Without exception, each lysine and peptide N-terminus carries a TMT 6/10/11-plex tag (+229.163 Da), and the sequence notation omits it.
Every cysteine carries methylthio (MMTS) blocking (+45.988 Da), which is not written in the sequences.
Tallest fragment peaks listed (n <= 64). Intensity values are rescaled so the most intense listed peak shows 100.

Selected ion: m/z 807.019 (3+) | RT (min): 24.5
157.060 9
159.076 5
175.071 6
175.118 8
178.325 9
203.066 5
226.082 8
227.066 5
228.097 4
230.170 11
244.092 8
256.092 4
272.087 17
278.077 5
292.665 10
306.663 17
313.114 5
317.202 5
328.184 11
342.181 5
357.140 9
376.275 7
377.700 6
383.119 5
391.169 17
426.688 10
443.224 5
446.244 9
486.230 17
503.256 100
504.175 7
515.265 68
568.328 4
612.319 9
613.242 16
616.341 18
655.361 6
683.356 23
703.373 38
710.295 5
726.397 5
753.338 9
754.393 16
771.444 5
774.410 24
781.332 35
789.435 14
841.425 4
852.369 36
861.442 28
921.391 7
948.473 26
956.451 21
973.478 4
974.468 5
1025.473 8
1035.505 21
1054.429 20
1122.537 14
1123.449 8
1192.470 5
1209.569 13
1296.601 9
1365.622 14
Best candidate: SQ[+0.9840]SPAASDCSSSSSSASLPSSGR - very strong
Modifications: deamidation on Q2
Elemental formula: C90[13C]4H156N27[15N]O42S2
Calculated monoisotopic mass: 2418.0478 Da
Intensity explained: 59%
Backbone bonds with an ion: 14 of 22
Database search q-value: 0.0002
Species: Mus musculus
Order not fixed by the main ion series: S3-D8, P19-G22
Fragment ions:
157.060 9 int SS-H2O
159.076 5 int AS
175.071 6 int SS
175.118 8 y(1)
178.325 9 n/a
203.066 5 int SD
226.082 8 n/a
227.066 5 n/a
228.097 4 n/a
230.170 11 whole tag
244.092 8 n/a
256.092 4 n/a
272.087 17 n/a
278.077 5 n/a
292.665 10 n/a
306.663 17 n/a
313.114 5 n/a
317.202 5 b(1)
328.184 11 n/a
342.181 5 n/a
357.140 9 n/a
376.275 7 n/a
377.700 6 n/a
383.119 5 n/a
391.169 17 n/a
426.688 10 n/a
443.224 5 n/a
446.244 9 b(2)
486.230 17 y(5)-NH3
503.256 100 y(5)
504.175 7 n/a
515.265 68 b(3)-H2O
568.328 4 n/a
612.319 9 b(4)-H2O
613.242 16 n/a
616.341 18 y(6)
655.361 6 n/a
683.356 23 b(5)-H2O
703.373 38 y(7)
710.295 5 n/a
726.397 5 n/a
753.338 9 n/a
754.393 16 b(6)-H2O
771.444 5 n/a
774.410 24 y(8)
781.332 35 n/a
789.435 14 n/a
841.425 4 b(7)-H2O
852.369 36 n/a
861.442 28 y(9)
921.391 7 n/a
948.473 26 y(10)
956.451 21 b(8)-H2O
973.478 4 n/a
974.468 5 b(8)
1025.473 8 n/a
1035.505 21 y(11)
1054.429 20 n/a
1122.537 14 y(12)
1123.449 8 b(9)
1192.470 5 b(10)-H2O
1209.569 13 y(13)
1296.601 9 y(14)
1365.622 14 n/a

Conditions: Biological source: Mus musculus. Experimental condition: strain: C57BL/6J; material: quadriceps muscle; extract: TiO2 phosphopeptide enrichment (acetyl-lysine flow-through); sex: female; mixed groups: young, aged, aged + Corylin, pooled reference. The proteins were cleaved with trypsin. Spectrometer: Orbitrap Fusion Lumos.